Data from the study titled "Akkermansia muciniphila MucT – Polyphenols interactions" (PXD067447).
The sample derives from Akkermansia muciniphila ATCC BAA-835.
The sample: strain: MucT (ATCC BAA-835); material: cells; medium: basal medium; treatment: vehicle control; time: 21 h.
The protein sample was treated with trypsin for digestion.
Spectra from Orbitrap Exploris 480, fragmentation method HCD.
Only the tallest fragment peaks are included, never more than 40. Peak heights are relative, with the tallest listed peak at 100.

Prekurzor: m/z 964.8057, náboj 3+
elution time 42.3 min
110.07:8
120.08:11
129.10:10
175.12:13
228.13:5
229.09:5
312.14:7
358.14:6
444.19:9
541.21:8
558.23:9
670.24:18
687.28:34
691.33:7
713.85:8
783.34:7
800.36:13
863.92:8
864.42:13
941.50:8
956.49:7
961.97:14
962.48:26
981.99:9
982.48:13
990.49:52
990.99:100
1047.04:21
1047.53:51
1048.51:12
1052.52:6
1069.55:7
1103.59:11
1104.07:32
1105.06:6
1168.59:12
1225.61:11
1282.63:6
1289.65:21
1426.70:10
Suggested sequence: (+26.02)-CSLNNELIGPVNWHGYQSALMNLHR - tentative, 45%
Measured neutral mass: 2891.395 Da
Identified fragments: y17++ isotope (990.99), y17++ (990.49), b6 (687.28), y16++ isotope (962.48), y11 (1289.65), y18++ (1047.04), b6-NH3 (670.24), y16++ (961.97), b7 (800.36), y1 (175.12), y14++ isotope (864.42), y19++ (1103.59), y12 (1426.70), b5 (558.23), b4 (444.19), y17-NH3++ (981.99), b5-NH3 (541.21), imm H (110.07), y12++ (713.85), y14++ (863.92), y8 (941.50), y9 (1069.55), b7-NH3 (783.34), int. PVNWHG (691.33), b3-H2O (312.14), int. NNE (358.14), y9-NH3 (1052.52), int. NN (229.09), int. LN (228.13)